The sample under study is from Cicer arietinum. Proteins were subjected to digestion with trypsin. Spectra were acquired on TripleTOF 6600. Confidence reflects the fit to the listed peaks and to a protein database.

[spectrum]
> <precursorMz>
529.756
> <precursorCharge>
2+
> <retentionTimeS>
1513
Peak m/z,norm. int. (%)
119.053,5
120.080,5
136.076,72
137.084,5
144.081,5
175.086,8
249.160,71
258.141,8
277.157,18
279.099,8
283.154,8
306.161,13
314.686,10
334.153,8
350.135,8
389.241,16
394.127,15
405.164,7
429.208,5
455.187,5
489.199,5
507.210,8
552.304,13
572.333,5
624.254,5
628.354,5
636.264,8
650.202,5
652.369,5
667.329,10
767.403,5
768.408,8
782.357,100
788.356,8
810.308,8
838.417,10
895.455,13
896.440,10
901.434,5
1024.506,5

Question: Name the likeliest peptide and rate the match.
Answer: YIDDYLEK - 0.99

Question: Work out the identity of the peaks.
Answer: 136.08 = Y immonium; 249.16 = a2; 258.14 = y2-H2O; 277.16 = b2; 279.10 = internal-DY; 389.24 = y3; 394.13 = internal-DDY; 489.20 = b4-H2O; 507.21 = b4; 552.30 = y4; 667.33 = y5; 782.36 = y6; 895.46 = y7

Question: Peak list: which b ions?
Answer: b2 and b4.